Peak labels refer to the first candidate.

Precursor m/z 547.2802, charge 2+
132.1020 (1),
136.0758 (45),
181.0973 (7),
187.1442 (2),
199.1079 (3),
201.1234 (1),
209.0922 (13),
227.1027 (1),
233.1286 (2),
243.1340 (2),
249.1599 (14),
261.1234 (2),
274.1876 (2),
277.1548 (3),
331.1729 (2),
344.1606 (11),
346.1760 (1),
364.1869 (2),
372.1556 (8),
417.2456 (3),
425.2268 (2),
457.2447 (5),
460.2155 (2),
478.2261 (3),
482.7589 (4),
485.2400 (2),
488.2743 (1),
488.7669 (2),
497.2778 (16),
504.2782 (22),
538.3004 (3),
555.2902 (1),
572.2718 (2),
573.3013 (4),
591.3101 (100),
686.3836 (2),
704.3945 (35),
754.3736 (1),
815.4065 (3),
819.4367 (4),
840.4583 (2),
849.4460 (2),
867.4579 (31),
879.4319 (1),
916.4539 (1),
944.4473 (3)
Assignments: 132.1020 is y1 +I | 417.2456 is y3 +RE | 504.2782 is y4 +S | 591.3101 is y5 +S | 704.3945 is y6 +L | 867.4579 is y7 +Y | 482.7589 is y8 2+ +P | 227.1027 is b2 +EP | 243.1340 is y2-H2O | 573.3013 is y5-H2O | 686.3836 is y6-H2O | 849.4460 is y7-H2O | 425.2268 is y7-H2O 2+ | 209.0922 is b2-H2O | 372.1556 is b3-H2O | 485.2400 is b4-H2O | 572.2718 is b5-H2O | 815.4065 is b7-H2O | 944.4473 is b8-H2O | 199.1079 is a2 | 201.1234 is int LS | 233.1286 is int PY-CO | 249.1599 is int YL-CO | 261.1234 is int PY | 277.1548 is int YL | 331.1729 is int SSR | 346.1760 is int YLS-H2O | 364.1869 is int YLS | 460.2155 is int SSRE | 136.0758 is immonium Y
Potential peptides:
- EPYLSSREI - high, 99%
PTMs: none
Molecular formula: C48H76N12O17
Calculated mass: 1092.5451 Da
Error: +0.6 ppm
Source protein: Spectrin beta chain, non-erythrocytic 1 (SPTBN1, Q01082)
Measured neutral mass: 1092.546 Da
Residues the ladder does not order: R7-E8

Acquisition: The sample is from Homo sapiens. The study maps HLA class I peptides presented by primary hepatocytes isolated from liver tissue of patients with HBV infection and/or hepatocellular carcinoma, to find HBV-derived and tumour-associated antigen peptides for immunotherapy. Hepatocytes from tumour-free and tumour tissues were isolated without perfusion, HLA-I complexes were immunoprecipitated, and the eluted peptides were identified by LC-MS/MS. Conditions of this sample: extract: HLA-I bound peptides (immunoprecipitation). The analysis was done without digesting the sample with a protease. Precursors were fragmented using HCD; instrument: Orbitrap Fusion Lumos.